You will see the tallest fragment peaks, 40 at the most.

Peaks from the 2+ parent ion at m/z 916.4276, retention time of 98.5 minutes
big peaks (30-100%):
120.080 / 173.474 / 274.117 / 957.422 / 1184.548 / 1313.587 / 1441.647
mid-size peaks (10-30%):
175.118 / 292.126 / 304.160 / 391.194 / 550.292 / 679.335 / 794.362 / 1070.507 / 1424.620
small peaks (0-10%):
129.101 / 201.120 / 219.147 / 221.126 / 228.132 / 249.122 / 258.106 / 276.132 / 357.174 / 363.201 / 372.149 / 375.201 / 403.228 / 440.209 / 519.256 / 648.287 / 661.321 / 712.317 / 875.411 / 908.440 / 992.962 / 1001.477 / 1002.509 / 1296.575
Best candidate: (+43.01)-TFVQENIYDEFVER (90%)
Mods: carbamylation on the N-terminus | Formula: C82H118N20O28 | Theoretical neutral mass: 1830.8424 Da | Precursor mass error: -1.0 ppm | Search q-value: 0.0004 | Protein's organism: Labeo rohita
Identified fragments: immonium F (120.080) | y1 (175.118) | internal VQ (228.132) | internal QE (258.106) | b2-H2O (274.117) | b2 (292.126) | y2 (304.160) | internal VQE (357.174) | a3 (363.201) | internal QEN (372.149) | internal FVQ (375.201) | b3 (391.194) | y3 (403.228) | b4 (519.256) | y4 (550.292) | b5 (648.287) | y5-H2O (661.321) | y5 (679.335) | y11-H2O(2+) (712.317) | y6 (794.362) | b7 (875.411) | y7 (957.422) | y8 (1070.507) | y9 (1184.548) | y10-NH3 (1296.575) | y10 (1313.587) | y11-NH3 (1424.620) | y11 (1441.647)

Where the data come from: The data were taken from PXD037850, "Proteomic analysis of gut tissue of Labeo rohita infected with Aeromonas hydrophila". The sample material stems from Labeo rohita. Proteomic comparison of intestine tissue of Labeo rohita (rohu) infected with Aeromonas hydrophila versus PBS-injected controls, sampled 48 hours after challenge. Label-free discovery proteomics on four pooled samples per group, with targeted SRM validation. Protein digestion was performed with trypsin. Fragmentation by HCD; spectra measured on Orbitrap Fusion.